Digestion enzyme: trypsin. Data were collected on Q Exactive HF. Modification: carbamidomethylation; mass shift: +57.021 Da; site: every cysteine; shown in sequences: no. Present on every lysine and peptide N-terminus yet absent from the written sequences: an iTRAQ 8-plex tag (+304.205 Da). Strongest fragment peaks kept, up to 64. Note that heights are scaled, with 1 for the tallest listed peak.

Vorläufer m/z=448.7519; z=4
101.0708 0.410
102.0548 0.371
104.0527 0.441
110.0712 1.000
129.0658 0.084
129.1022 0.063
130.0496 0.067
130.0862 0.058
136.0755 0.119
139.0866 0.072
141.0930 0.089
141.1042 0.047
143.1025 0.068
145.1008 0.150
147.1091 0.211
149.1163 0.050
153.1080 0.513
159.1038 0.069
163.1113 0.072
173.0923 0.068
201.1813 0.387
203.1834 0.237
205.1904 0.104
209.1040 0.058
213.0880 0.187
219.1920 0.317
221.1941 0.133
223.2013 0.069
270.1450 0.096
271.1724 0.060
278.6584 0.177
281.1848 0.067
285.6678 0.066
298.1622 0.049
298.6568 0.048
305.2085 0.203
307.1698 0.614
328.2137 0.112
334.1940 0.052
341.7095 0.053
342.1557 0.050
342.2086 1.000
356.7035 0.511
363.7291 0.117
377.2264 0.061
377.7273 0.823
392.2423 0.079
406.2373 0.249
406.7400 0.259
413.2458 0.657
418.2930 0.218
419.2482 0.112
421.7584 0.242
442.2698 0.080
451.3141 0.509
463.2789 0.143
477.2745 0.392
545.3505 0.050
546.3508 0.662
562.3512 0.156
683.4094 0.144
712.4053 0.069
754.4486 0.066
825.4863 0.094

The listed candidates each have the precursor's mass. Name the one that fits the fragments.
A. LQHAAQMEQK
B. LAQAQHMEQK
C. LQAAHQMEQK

The answer is A. Matching the b and y ions to the spectrum gives 10 for A, 3 for B and 6 for C.

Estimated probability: 0.99
Matched peaks: imm(H) (110.0712), b3^2 (342.2086), b4^2 (377.7273), b2 (546.3508), b5^2 (413.2458), y1 (451.3141), imm(M) (104.0527), imm(Q) (101.0708), b6^2 (477.2745), imm(E) (102.0548), b1 (418.2930), tag ion (305.2085), y2-NH3 (562.3512), b3 (683.4094), b5 (825.4863), b4 (754.4486), internal HA (209.1040)